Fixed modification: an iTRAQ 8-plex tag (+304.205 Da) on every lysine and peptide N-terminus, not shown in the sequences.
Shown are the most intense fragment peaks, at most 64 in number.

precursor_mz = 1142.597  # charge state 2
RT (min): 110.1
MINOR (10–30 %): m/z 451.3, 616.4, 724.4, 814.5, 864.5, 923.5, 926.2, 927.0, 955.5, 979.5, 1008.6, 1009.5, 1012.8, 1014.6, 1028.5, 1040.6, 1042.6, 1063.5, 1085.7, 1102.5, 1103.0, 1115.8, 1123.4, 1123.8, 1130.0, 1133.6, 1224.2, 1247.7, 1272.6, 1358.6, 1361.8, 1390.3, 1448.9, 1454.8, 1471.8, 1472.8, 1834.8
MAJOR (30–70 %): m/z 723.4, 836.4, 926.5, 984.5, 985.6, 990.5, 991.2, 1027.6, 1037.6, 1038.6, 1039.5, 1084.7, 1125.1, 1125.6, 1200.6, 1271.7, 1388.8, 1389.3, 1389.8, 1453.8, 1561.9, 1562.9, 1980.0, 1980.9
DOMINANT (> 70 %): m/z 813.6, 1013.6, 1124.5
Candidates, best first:
- SSEDLSNYASISFQK, probability 0.99
PTMs: only the fixed ones
Chemical formula: C86[13C]14H158N24[15N]2O34
Explained intensity: 43%
Bonds covered: 8 of 14
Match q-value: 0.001
Protein's organism: Mus musculus
Precursor neutral mass: 2283.179 Da
Fragment ions:
451.3 → a2 or y1
723.4 → b4
724.4 → b4 M+1
813.6 → y4
814.5 → y4 M+1
836.4 → b5
923.5 → b6
926.5 → y5
1009.5 → a7
1013.6 → y6
1014.6 → y6 M+1
1037.6 → b7
1084.7 → y7
1085.7 → y7 M+1
1133.6 → precursor-H2O²⁺
1200.6 → b8
1247.7 → y8
1271.7 → b9
1272.6 → b9 M+1
1358.6 → b10
1361.8 → y9
1448.9 → y10
1453.8 → b11-H2O
1471.8 → b11
1472.8 → b11 M+1
1561.9 → y11
1562.9 → y11 M+1

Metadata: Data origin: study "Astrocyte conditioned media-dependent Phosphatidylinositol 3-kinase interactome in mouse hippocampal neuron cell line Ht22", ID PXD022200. Sampled organism(s): Mus musculus. Experimental condition: strain: Ht22; material: cells; extract: PI3K p85 immunoprecipitate; mixed channels: astrocyte conditioned media x3, cell-free media x3, blocking-peptide negative control. The enzyme used for digestion was trypsin. Peptides were fragmented with CID and the spectra were recorded on Orbitrap Fusion. Expect fragment mass errors of up to 0.5 m/z.